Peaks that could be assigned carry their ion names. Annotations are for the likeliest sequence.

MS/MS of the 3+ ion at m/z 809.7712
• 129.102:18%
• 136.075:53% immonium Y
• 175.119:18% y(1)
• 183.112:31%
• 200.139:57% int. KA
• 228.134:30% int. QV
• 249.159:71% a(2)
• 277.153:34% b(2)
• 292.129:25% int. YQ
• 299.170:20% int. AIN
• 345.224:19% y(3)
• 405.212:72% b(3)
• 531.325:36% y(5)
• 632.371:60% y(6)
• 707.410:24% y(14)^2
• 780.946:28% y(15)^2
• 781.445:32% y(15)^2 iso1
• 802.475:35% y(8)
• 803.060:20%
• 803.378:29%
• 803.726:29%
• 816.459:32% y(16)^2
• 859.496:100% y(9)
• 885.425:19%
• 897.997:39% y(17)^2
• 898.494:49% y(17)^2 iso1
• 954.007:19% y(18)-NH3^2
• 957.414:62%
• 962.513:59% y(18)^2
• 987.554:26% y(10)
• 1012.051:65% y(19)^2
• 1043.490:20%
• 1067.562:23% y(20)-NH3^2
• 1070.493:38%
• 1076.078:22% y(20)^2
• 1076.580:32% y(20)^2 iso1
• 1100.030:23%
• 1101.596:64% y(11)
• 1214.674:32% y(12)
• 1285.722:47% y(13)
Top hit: LYQVEYAFKAINQGGLTSVAVR
ID confidence: 99%
Competing matches: none found
Elemental formula: C111H175N29O32
Precursor mass error: -1.7 ppm
Backbone bonds with an ion: 17 of 21
Protein: Proteasome subunit alpha type-6 (PSMA6, P60900)
Position in protein: 22-43
Measured neutral mass: 2426.292 Da

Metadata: The sample originates from Homo sapiens. Protein cleavage by trypsin. The peptide ions were fragmented by HCD.